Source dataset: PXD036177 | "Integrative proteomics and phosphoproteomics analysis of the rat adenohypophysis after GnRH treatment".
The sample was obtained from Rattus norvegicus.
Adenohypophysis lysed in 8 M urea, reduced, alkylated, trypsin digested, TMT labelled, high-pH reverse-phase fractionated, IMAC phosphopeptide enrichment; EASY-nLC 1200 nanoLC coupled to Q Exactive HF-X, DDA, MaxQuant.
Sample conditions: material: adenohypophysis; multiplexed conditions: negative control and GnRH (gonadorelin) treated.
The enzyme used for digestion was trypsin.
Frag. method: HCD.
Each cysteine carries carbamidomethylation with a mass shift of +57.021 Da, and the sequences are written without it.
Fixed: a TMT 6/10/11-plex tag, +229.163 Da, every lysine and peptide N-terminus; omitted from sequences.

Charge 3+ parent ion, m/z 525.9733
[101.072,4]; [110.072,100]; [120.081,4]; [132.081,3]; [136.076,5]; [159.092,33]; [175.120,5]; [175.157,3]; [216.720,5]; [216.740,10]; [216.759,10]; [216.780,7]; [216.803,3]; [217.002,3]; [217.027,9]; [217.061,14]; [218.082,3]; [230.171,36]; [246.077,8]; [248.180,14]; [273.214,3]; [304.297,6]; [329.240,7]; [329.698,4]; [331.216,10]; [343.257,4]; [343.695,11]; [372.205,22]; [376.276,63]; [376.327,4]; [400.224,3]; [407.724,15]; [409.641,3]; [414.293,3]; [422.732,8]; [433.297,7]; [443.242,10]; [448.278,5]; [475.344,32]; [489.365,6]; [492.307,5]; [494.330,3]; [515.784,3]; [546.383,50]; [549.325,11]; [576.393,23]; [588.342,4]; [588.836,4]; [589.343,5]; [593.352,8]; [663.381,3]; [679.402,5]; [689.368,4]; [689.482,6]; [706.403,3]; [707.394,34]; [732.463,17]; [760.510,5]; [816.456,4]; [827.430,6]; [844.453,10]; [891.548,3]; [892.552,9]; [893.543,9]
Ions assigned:
| m/z | ion |
|---|---|
| 110.072 | H immonium |
| 136.076 | Y immonium |
| 159.092 | W immonium |
| 230.171 | whole tag |
| 329.240 | b1 |
| 376.276 | y1 |
| 422.732 | b5++ |
| 475.344 | y2 |
| 492.307 | b2 |
| 546.383 | y3 |
| 593.352 | b3 |
| 679.402 | a4 |
| 707.394 | b4 |
| 732.463 | y4 |
| 816.456 | a5 |
| 827.430 | b5-NH3 |
| 844.453 | b5 |
Assignment: VYTNHWAVK
Est. probability: 0.99
Modifications: only the fixed ones | Formula: C69[13C]8H116N16[15N]2O17 | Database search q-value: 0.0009 | From protein: Proprotein convertase subtilisin/kexin type 5 (Pcsk5, P41413) | Neutral mass: 1574.898 Da
Probable second peptide in the scan: FATHGAALTVK, charge 3, m/z 525.32; its peaks: b2 448.278, b3 549.325, y3 576.393, y4 689.482, y5 760.510